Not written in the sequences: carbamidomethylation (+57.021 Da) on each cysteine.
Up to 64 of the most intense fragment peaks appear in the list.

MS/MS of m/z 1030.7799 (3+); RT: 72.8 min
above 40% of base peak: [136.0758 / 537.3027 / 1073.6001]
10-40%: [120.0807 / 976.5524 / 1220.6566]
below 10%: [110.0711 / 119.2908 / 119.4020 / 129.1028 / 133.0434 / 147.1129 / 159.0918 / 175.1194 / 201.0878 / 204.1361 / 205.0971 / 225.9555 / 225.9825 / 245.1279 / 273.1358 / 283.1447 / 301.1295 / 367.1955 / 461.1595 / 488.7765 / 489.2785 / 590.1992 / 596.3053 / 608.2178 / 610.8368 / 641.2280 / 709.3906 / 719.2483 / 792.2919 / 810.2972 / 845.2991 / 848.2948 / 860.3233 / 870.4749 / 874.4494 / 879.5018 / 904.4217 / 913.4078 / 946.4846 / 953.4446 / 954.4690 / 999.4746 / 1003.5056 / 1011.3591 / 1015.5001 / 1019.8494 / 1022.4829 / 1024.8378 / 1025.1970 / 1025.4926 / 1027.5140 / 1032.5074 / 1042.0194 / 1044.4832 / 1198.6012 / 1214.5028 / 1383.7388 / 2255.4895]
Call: NWCEEEYSGGCYTAYFPPGILTQYGK
ID confidence: near certain, 99%
Competing matches: none
Modified residues: only the fixed ones
Theoretical neutral mass: 3089.3212 Da
Precursor error: -1.1 ppm
Intensity explained: 71%
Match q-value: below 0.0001
Peaks accounted for: {"y1": 147.11, "y2": 204.14, "y3": 367.20, "y5": 596.31, "y6": 709.39, "y8": 879.50, "y9": 976.55, "y9^2": 488.78, "y10": 1073.60, "y10^2": 537.30, "y11": 1220.66, "y11^2": 610.84, "y12": 1383.74, "b2": 301.13, "b3": 461.16, "b4": 590.20, "b5": 719.25, "b6": 848.29, "b7": 1011.36, "y1-H2O": 129.10, "a2": 273.14, "FP internal": 245.13, "imm. F": 120.08, "imm. C(cam)": 133.04, "imm. Y": 136.08, "imm. W": 159.09}

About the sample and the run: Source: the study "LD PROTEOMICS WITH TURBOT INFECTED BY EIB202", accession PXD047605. Source organism: Scophthalmus maximus. Digested with trypsin. Measured on Q Exactive HF (HCD).